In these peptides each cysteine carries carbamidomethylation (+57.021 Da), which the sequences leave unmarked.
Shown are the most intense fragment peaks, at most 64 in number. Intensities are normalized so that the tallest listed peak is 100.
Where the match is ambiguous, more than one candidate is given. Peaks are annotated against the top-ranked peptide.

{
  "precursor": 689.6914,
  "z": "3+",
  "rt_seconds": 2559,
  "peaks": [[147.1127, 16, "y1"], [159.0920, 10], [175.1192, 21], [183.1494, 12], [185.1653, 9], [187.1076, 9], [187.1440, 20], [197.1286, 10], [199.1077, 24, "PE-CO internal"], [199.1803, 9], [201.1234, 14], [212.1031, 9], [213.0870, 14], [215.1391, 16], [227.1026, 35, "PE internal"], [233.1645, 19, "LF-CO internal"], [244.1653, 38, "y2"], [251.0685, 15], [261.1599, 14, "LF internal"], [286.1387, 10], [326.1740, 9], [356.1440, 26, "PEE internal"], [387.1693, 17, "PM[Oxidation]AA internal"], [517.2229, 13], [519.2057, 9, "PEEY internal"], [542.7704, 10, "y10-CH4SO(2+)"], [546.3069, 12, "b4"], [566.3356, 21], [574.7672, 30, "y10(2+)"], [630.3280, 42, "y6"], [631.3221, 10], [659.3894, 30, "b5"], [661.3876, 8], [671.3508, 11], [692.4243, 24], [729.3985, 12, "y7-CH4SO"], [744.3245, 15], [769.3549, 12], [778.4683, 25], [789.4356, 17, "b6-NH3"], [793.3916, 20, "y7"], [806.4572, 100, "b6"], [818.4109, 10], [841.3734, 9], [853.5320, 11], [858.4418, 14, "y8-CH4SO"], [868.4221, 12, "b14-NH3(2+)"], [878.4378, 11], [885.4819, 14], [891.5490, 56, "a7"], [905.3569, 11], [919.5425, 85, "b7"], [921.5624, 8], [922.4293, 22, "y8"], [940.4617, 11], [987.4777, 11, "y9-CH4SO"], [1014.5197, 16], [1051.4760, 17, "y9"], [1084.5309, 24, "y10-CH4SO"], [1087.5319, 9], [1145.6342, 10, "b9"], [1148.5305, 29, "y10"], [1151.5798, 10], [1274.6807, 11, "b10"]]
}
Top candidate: FRLELFLPEEYPM[Oxidation]AAPK
Estimated probability: 99%
Modifications: oxidation on M13
Elemental formula: C98H147N21O26S
Monoisotopic mass: 2066.0547 Da
Mass error: -1.1 ppm
Matched intensity: 63%
Observed mass: 2066.052 Da
Order not fixed by the main ion series: F1-E4, P12-A15

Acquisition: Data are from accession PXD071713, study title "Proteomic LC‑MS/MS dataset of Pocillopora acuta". Biological source: Pocillopora acuta. Experimental condition: material: whole larvae (pool of 10); time: stage 4 settler. The digesting enzyme was trypsin. Spectra were recorded on Q Exactive HF using HCD fragmentation.